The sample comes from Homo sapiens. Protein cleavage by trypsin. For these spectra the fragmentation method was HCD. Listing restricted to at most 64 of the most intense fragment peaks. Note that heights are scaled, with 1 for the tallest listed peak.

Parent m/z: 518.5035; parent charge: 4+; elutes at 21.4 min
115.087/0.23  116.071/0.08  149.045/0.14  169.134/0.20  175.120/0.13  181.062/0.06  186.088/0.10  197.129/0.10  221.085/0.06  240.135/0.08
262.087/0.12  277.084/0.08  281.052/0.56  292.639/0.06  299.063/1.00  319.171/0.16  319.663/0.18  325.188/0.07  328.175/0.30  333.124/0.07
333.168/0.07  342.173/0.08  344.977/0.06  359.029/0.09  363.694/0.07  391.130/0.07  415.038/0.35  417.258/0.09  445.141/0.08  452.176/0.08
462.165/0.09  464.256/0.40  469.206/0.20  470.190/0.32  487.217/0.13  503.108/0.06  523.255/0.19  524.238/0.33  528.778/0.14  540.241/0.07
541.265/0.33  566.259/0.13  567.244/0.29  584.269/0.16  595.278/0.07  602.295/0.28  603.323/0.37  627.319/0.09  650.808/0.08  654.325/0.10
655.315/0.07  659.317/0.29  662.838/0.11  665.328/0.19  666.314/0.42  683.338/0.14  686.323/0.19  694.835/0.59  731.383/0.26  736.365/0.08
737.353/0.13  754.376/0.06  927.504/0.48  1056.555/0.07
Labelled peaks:
  175.120 y1
  417.258 y3
  603.323 y5
  731.383 y6
  927.504 y8
  464.256 y8++
  1056.555 y9
  528.778 y9++
  602.295 y10++
  659.317 y11++
  694.835 y12++
  487.217 b4
  584.269 b5
  292.639 b5++
  683.338 b6
  342.173 b6++
  754.376 b7
  627.319 y11-CH4SO++
  650.808 y11-NH3++
  662.838 y12-CH4SO++
  686.323 y12-NH3++
  240.135 b2-NH3
  469.206 b4-H2O
  470.190 b4-NH3
  566.259 b5-H2O
  567.244 b5-NH3
  665.328 b6-H2O
  666.314 b6-NH3
  333.168 b6-H2O++
  736.365 b7-H2O
  737.353 b7-NH3
  169.134 PV-CO internal
  186.088 AN internal
  197.129 PV internal
  262.087 NM(ox) internal
  277.084 M(ox)E internal
  325.188 PVQ internal
  333.124 ANM(ox) internal
  391.130 NM(ox)E internal
  462.165 ANM(ox)E internal
First choice: QKDDPVANM(ox)EPVQGENKR
Confidence: 99%
Modified residues: oxidation on M9 | Formula: C84H139N27O32S | Calculated monoisotopic mass: 2069.9800 Da | Precursor mass error: +2.4 ppm | Intensity explained: 60% | Backbone bonds with an ion: 11 of 17 | Precursor neutral mass: 2069.985 Da | Order not shown by the fragments: Q1-D4, P11-V12, G14-E15, N16-K17